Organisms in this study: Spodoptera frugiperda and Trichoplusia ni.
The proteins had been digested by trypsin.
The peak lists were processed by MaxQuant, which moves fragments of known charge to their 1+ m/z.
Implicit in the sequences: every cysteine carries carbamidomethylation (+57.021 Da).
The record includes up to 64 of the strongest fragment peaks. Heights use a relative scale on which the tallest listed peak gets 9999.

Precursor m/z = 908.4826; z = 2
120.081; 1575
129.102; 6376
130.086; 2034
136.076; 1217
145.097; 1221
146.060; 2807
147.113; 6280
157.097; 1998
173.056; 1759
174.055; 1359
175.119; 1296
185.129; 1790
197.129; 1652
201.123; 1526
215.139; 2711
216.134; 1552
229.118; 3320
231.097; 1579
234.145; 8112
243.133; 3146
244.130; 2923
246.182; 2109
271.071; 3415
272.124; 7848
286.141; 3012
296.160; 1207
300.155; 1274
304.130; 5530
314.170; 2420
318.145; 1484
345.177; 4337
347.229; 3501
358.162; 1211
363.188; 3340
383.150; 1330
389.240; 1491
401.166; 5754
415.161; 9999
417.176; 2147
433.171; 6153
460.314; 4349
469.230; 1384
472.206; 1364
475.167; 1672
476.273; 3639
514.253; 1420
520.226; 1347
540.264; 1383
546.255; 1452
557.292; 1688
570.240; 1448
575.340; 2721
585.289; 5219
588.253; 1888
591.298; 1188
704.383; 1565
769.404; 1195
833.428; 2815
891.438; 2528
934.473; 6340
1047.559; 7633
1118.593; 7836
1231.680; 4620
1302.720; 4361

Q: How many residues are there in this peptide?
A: Its length is 17 residues.

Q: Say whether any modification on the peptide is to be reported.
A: Negative.

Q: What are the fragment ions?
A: {"y(1) +K": 147.113, "y(2) +V": 246.182, "y(3) +T": 347.229, "y(4) +L": 460.314, "y(5) +D": 575.340, "y(6) +E": 704.383, "y(7) +E": 833.428, "y(8) +T": 934.473, "y(9) +L": 1047.559, "y(10) +A": 1118.593, "y(11) +L": 1231.680, "y(12) +A": 1302.720, "b(2) +DG": 173.056, "b(3) +V": 272.124, "b(4) +E": 401.166, "b(5) +L": 514.253, "b(6) +A": 585.289, "b(8) +LA": 769.404, "y(1)-H2O": 129.102, "y(1)-NH3": 130.086, "a(3)": 244.130, "a(6)": 557.292, "internal GV": 157.097, "internal LA": 185.129, "internal LT-H2O": 197.129, "internal TV": 201.123, "internal LT": 215.139, "internal VE": 229.118, "internal TE": 231.097, "internal EL": 243.133, "internal GVE": 286.141, "internal ELA-H2O": 296.160, "internal ELA": 314.170, "internal EDL": 358.162, "internal TEED": 475.167}

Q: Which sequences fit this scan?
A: DGVELALALTEEDLTVK
Chance of being right: 99%
Other candidates: nothing close

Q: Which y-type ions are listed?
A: y1, y2, y3, y4, y5, y6, y7, y8, y9, y10, y11 and y12.

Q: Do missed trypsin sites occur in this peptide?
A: There are none.

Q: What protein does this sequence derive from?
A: Uncharacterized protein LOC118270583 (LOC118270583, A0A9R0ELD6, Spodoptera frugiperda), residues 566 to 582; the same sequence is also encoded elsewhere (other genes: 2).